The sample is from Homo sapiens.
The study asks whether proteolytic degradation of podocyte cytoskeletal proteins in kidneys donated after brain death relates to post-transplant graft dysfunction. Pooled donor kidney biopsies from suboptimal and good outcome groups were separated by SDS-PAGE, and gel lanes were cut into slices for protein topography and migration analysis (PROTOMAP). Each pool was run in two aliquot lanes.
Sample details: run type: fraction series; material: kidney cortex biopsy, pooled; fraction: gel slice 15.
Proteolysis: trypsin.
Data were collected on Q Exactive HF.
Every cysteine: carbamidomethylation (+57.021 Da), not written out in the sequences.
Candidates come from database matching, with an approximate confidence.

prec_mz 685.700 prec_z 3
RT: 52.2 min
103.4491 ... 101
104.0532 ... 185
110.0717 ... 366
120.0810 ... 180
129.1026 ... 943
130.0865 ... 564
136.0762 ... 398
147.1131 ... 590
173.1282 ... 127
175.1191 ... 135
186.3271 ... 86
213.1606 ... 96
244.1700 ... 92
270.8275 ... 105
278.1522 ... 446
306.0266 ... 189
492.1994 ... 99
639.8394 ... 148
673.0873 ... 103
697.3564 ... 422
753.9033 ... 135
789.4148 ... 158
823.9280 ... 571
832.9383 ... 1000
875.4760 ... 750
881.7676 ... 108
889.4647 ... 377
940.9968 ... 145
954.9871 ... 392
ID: RLPELTPAERDDLASIMK (fairly high)
Modified residues: none
Calculated monoisotopic mass: 2054.0830 Da
Cleavages seen: 7 of 17
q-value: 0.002
Source protein: Galactose-1-phosphate uridylyltransferase (GALT, P07902)
Position in protein: 263-280
Neutral mass: 2054.078 Da
Order taken from the database: R1-D11
Peak assignments:
- 104.0532: imm(M)
- 129.1026: y1-H2O
- 130.0865: y1-NH3
- 147.1131: y1
- 175.1191: b3-H2O 2+
- 278.1522: y2
- 639.8394: b11 2+
- 697.3564: b12 2+
- 753.9033: b13 2+
- 789.4148: b14 2+
- 823.9280: b15-H2O 2+
- 832.9383: b15 2+
- 889.4647: b16 2+
- 940.9968: y17-H2O 2+
- 954.9871: b17 2+